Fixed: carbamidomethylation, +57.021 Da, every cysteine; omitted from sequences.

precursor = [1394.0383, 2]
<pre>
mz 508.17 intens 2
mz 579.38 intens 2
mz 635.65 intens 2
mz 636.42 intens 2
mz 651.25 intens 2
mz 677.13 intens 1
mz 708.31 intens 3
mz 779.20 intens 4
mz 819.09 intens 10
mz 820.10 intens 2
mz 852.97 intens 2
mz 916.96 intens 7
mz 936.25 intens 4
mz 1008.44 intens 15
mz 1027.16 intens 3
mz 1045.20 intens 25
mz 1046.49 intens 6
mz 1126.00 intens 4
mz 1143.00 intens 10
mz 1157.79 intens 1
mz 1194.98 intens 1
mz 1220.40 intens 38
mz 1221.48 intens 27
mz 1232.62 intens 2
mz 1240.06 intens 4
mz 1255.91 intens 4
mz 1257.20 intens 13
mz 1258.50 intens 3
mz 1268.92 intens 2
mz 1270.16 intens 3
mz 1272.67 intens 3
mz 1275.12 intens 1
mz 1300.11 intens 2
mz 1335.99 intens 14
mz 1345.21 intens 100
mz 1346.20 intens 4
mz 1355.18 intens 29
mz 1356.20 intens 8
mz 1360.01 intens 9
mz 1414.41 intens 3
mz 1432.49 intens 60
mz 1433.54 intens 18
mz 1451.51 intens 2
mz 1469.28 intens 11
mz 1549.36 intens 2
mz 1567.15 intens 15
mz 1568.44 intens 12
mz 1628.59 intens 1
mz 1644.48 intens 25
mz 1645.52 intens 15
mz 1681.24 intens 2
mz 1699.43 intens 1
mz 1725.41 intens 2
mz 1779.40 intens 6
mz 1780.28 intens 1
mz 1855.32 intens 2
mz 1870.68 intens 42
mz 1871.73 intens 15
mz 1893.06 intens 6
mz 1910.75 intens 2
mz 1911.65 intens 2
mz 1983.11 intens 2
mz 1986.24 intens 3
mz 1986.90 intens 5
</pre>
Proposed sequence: SCEEES[+79.9663]DPEPDPDPDTQAEAYVAR
Estimated probability: 55%
Close rivals: S[+79.9663]CEEESDPEPDPDPDTQAEAYVAR [45%]
Protein: F-box/WD repeat-containing protein 9 (Fbxw9, F8VPX2) | Protein's organism: Mus musculus | Observed mass: 2786.062 Da
Fragment annotation (best match): {"1345.21": "prec-H3PO4 2+", "1432.49": "y13", "1870.68": "y17", "1220.40": "y11", "1355.18": "b11", "1221.48": "y11 13C", "1045.20": "b9-H3PO4", "1644.48": "y15", "1433.54": "y13 13C", "1871.73": "y17 13C", "1645.52": "y15 13C", "1567.15": "b13", "1008.44": "y9", "1257.20": "b11-H3PO4", "1469.28": "b13-H3PO4", "819.09": "b7-H3PO4", "1143.00": "b9", "1356.20": "b11 13C", "916.96": "b7", "1779.40": "b15", "779.20": "y7", "1240.06": "b10", "708.31": "y6", "1414.41": "y13-H2O", "1549.36": "b13-H2O", "508.17": "y4", "820.10": "b7-H3PO4 13C", "1780.28": "b15 13C"}

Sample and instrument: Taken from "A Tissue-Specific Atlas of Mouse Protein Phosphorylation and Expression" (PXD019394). The sample under study is from Mus musculus. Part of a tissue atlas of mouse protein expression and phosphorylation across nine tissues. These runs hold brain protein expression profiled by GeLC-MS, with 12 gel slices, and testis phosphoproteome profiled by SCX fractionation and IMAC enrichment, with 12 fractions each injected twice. Digestion of the proteins employed trypsin. Mass spectrometer: LTQ Orbitrap. Fragmentation method: CID. Expect fragment mass errors of up to 0.5 m/z.